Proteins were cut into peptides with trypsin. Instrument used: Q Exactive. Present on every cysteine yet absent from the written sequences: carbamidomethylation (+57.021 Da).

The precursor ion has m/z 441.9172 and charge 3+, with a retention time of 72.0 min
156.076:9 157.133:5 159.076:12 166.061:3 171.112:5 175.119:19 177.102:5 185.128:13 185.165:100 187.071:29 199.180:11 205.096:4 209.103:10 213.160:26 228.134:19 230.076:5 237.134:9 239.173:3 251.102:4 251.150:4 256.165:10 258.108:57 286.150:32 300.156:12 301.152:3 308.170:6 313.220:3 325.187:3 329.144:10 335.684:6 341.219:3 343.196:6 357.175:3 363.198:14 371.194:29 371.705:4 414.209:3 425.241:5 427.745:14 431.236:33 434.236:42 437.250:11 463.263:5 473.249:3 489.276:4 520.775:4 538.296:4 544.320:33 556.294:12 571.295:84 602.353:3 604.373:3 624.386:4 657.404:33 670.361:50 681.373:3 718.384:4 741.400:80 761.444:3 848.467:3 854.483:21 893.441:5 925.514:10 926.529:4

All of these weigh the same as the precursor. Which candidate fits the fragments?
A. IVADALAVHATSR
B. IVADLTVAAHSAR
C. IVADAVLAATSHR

A (IVADALAVHATSR). Match counts for b and y ions: 15 for A, 7 for B and 10 for C.

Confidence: very strong, 99%
Marked peaks: 157.133 -> internal AL-CO; 159.076 -> internal AD-CO; 171.112 -> internal VA; 175.119 -> y1; 185.128 -> internal AL; 185.165 -> a2; 187.071 -> internal AD; 209.103 -> internal HA; 213.160 -> b2; 237.134 -> internal VH; 256.165 -> internal ALA; 258.108 -> internal ADA; 286.150 -> y5++; 300.156 -> internal DAL; 308.170 -> internal AVH; 335.684 -> y6++; 357.175 -> internal VADA; 363.198 -> y3; 371.194 -> internal ADAL; 427.745 -> y8++; 434.236 -> y4; 463.263 -> y9++; 520.775 -> y10++; 556.294 -> y11++; 571.295 -> y5; 670.361 -> y6; 741.400 -> y7; 854.483 -> y8; 925.514 -> y9
Probably mixed in: GGILINAAR (2+, m/z 442.77): 228.134 -> b3; 341.219 -> b4; 431.236 -> y4; 544.320 -> y5; 657.404 -> y6